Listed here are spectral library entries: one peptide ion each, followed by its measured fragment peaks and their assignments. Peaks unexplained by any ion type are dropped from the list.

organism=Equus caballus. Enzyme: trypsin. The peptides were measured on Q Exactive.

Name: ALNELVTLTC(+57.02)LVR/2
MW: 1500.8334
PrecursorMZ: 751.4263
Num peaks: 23
102.055 96 imm E
157.134 444 a2+
175.119 426 y1+
185.129 385 b2+
215.139 132 int. TL
216.098 185 int. NE-CO
226.082 288 int. NE-H2O
228.135 188 int. LN
243.134 123 int. EL
244.093 704 int. NE
299.172 405 b3+
339.167 119 int. LNE-H2O
357.177 451 int. LNE
400.221 99 a4+
411.187 136 b4-NH3+
428.214 231 b4+
547.305 83 y4+
648.351 309 y5+
761.434 257 y6+
862.482 999 y7+
961.550 768 y8+
1074.637 343 y9+
1203.677 171 y10+
Probability: 99%